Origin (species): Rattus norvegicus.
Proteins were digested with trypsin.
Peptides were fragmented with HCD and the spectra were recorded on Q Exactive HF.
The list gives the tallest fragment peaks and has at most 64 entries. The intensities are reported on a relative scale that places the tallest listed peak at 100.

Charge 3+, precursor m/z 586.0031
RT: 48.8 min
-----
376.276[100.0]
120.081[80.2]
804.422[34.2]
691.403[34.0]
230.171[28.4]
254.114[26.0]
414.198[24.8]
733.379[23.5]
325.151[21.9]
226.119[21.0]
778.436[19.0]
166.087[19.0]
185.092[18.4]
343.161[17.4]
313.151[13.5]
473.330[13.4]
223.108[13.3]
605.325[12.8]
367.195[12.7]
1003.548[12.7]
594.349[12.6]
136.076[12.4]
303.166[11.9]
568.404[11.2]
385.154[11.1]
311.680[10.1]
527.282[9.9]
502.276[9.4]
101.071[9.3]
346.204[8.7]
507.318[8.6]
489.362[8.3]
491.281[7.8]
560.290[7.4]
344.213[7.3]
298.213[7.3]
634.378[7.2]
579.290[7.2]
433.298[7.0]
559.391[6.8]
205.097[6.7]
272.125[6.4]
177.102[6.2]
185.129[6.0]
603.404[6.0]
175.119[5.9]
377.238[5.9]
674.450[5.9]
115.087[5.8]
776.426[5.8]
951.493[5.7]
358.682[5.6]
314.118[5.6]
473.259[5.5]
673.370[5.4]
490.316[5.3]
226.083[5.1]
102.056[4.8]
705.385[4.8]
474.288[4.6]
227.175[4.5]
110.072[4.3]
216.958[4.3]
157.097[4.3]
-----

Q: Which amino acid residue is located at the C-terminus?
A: Lysine, written K.

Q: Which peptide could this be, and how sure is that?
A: [Acetyl]-AASAALILPQSPSMK[TMT6plex], 0.99

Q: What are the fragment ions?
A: imm(Q) = 101.07 | a2 = 157.10 | b2 = 185.09 | tag ion = 230.17 | b3-18 = 254.11 | b3 = 272.13 | int ALI = 298.21 | int PQS = 313.15 | b4-18 = 325.15 | b4 = 343.16 | y4^2+ = 346.20 | y1 = 376.28 | b5 = 414.20 | y7^2+ = 502.28 | y2 = 507.32 | b6 = 527.28 | y3 = 594.35 | y4 = 691.40 | y5 = 778.44 | y7 = 1003.55

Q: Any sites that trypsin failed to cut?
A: None present.

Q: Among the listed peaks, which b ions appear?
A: b2, b3, b4, b5 and b6.

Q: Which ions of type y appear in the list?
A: y1, y2, y3, y4, y5 and y7.

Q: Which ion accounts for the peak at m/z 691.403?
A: The ion y4 gives the peak at m/z 691.403; it corresponds to the last 4 residues (PSMK), charge 1+.